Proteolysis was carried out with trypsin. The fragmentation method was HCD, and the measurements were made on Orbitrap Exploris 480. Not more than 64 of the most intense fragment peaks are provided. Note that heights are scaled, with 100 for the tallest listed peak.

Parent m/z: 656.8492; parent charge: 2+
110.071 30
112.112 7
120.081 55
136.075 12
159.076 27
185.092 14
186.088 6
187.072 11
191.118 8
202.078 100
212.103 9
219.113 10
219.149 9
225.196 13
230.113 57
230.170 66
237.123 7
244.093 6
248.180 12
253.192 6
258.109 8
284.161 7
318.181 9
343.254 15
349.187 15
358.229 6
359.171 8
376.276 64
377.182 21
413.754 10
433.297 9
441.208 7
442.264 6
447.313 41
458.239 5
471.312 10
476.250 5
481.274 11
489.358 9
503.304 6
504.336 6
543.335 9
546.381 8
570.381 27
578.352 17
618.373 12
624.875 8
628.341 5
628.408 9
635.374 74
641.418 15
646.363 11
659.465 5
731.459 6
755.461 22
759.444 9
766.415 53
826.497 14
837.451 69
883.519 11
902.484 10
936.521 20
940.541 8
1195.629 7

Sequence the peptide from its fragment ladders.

Neutral mass 1311.684 Da (precursor m/z 656.8492, 2+).

y ladder (C-terminus first), start = water + proton (19.018):
y1 376.276: +357.258 = K(+229.16)
y2 447.313: +71.037 = A
y3 578.352: +131.039 = M
y4 635.374: +57.022 = G
y5 766.415: +131.041 = M
y6 837.451: +71.036 = A
y7 936.521: +99.070 = V
Gap between the last y ion and the whole peptide (MH+): 376.17 = unidentified residues

The b series is read from the N-terminus and starts from a proton (1.007):
b2 159.076: +158.069 = tentatively A + S, or G + T, order unknown
b3 230.113: +71.037 = A
b4 377.182: +147.069 = F
b5 476.250: +99.068 = V

These steps get as far as (158.069 Da)AFVAMGMAK(+229.16), leaving the gaps open.

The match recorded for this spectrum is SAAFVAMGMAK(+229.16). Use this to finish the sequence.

158.069 Da is SA, whose residues add up to 158.069.
Peptide mass: 1311.688 Da (calculated).

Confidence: near certain, 99%
What each peak is: Imm-F = 120.08 | b2 = 159.08 | int(AF-CO) = 191.12 | b3-H2O = 212.10 | int(AF) = 219.11 | b3 = 230.11 | tag ion = 230.17 | int(AFV) = 318.18 | a4 = 349.19 | b4-H2O = 359.17 | y1 = 376.28 | b4 = 377.18 | y2 = 447.31 | b5-H2O = 458.24 | b5 = 476.25 | y3 = 578.35 | y4 = 635.37 | y5 = 766.42 | y6 = 837.45 | y7 = 936.52